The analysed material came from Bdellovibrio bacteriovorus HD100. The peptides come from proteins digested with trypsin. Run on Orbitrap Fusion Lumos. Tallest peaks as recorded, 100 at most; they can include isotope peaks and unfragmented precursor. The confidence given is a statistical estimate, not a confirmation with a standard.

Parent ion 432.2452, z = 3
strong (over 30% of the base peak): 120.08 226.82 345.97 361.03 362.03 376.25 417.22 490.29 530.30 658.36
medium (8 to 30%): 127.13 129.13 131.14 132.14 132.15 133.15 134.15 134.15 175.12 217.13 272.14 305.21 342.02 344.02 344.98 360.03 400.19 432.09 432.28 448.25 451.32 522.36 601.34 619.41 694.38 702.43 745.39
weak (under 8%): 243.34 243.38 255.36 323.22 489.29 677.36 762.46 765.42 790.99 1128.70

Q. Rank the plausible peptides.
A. [TMTpro]-ANFGALQNR [99%]

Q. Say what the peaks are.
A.
175.12	y1
417.22	y3
530.30	y4
601.34	y5
658.36	y6
376.25	b1
490.29	b2
694.38	b4
765.42	b5
272.14	y2-NH3
400.19	y3-NH3
677.36	b4-NH3
120.08	immonium F
305.21	whole tag
127.13	tag reporter
129.13	tag reporter
131.14	tag reporter
132.14	tag reporter
132.15	tag reporter
133.15	tag reporter
134.15	tag reporter
134.15	tag reporter